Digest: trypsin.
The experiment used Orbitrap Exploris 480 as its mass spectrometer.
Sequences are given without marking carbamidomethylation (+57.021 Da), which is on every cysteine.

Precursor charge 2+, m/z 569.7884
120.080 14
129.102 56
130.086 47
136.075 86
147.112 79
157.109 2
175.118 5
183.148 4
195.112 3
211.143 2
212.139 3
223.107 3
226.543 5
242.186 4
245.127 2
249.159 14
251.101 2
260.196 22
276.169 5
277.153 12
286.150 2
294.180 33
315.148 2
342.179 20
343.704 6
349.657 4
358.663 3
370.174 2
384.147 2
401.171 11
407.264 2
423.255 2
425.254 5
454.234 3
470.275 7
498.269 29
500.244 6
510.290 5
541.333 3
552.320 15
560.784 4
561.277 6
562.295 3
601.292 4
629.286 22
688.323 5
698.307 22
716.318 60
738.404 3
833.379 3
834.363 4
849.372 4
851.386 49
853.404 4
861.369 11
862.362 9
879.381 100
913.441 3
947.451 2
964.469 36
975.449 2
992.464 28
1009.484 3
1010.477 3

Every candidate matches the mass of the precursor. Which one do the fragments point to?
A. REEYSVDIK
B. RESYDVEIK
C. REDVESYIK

C - REDVESYIK. Matching b and y ions: 5 for A, 5 for B and 13 for C.

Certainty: 0.99
Explained peaks:
mz,ion
129.102,y(1)-H2O
130.086,y(1)-NH3
136.075,Y immonium
147.112,y(1)
223.107,internal SY-CO
242.186,y(2)-H2O
249.159,internal YI-CO
251.101,internal SY
260.196,y(2)
277.153,internal YI
286.150,b(2)
315.148,b(5)^2+
349.657,b(6)-H2O^2+
358.663,b(6)^2+
384.147,b(3)-NH3
423.255,y(3)
500.244,b(4)
510.290,y(4)
560.784,precursor-H2O^2+
561.277,precursor-NH3^2+
601.292,a(5)
629.286,b(5)
688.323,a(6)
698.307,b(6)-H2O
716.318,b(6)
738.404,y(6)
851.386,a(7)
861.369,b(7)-H2O
862.362,b(7)-NH3
879.381,b(7)
964.469,a(8)
992.464,b(8)